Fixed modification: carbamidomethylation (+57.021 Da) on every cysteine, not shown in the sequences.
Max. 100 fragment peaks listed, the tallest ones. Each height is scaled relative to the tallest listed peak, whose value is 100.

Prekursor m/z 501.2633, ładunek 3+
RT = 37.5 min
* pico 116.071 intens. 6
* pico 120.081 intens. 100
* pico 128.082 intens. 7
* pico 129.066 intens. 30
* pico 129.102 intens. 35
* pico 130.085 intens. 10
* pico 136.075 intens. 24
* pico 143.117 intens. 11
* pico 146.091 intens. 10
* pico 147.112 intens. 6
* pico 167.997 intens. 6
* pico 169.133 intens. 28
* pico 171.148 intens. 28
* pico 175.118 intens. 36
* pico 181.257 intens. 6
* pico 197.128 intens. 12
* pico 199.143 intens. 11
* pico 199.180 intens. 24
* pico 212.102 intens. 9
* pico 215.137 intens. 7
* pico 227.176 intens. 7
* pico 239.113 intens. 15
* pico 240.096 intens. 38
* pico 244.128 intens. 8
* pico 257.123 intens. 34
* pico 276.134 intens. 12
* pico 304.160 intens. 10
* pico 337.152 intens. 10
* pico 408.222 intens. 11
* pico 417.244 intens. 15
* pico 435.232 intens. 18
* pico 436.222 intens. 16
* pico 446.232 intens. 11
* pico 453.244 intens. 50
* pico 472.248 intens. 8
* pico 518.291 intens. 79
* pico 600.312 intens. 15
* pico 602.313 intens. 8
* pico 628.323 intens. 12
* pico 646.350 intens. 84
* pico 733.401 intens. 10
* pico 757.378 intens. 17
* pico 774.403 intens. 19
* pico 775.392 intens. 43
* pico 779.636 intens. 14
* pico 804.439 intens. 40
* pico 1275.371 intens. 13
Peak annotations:
y1 175.118
y2 304.160
y3 417.244
y4 518.291
y5 646.350
y6 774.403
b2 257.123
b4 453.244
b5 600.312
y6-NH3 757.378
b2-H2O 239.113
b2-NH3 240.096
b3-NH3 337.152
b4-H2O 435.232
b4-NH3 436.222
int(PV-CO) 169.133
int(PV) 197.128
int(TL) 215.137
int(FQ) 276.134
F immonium 120.081
Proposed sequence: QQPVFQQQTLER
Estimated probability: 0.99
Alternative assignments: none
Mods: none | Formula: C65H104N20O21 | Monoisotopic mass: 1500.7685 Da | Mass error: -0.3 ppm | Matched intensity: 60% | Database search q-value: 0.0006 | From protein: PiggyBac transposable element-derived protein domain-containing protein (GSPATT00012475001, A0D1N4) | Protein's organism: Paramecium tetraurelia

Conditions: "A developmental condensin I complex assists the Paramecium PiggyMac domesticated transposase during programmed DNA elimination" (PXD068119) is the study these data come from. The sample was prepared from Paramecium tetraurelia. The proteins had been digested by trypsin. These spectra were measured on timsTOF Pro 2.